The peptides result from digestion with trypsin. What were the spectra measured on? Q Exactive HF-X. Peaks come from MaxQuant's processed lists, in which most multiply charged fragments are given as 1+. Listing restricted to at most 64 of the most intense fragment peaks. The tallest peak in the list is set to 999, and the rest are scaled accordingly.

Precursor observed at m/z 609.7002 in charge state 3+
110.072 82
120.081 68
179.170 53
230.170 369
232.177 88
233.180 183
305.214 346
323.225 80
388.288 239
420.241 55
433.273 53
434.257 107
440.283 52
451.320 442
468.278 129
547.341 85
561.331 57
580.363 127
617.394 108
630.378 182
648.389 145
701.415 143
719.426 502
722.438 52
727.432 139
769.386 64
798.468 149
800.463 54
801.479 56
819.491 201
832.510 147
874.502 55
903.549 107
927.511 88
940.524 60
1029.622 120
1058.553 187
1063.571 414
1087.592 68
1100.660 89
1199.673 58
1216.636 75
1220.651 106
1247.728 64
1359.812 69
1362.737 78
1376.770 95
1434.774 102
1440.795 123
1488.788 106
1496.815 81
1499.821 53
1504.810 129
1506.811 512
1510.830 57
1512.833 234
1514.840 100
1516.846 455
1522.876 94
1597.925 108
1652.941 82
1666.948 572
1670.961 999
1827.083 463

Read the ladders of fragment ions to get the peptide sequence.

Precursor m/z 609.7002 at 3+ works out to 1826.079 Da neutral mass.

y ions read from the C-terminal end; the starting point is water plus a proton (19.018):
y1 451.320: +432.302 = K(+304.21)
y2 580.363: +129.043 = E
y3 727.432: +147.069 = F
y4 798.468: +71.036 = A
y5 927.511: +129.043 = E
y6 1359.812: +432.301 = K(+304.21)
Whole peptide (MH+) minus the last y ion: 467.27 = Y with the terminal +304.21

The b ladder begins at 1.007 (a proton) and is read from the N-terminus:
b1 468.278: +467.271 = Y with the terminal +304.21
b3 1029.622: +561.344 = a gap, perhaps E + K(+304.21)
b4 1100.660: +71.038 = A
b5 1247.728: +147.068 = F
b6 1376.770: +129.042 = E
Gap between the last b ion and the whole peptide (MH+, less water): 432.31 = K(+304.21)

Match = [TMTpro]-YK[TMTpro]EAFEK[TMTpro], mass (calc.) = 1826.076 Da.

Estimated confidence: 99%
Explained peaks: y1 (451.32), y2 (580.36), y3 (727.43), y4 (798.47), y5 (927.51), y6 (1359.81), b1 (468.28), b3 (1029.62), b4 (1100.66), b5 (1247.73), b6 (1376.77), a1 (440.28), prec (1827.08), imm. F (120.08), whole tag (305.21)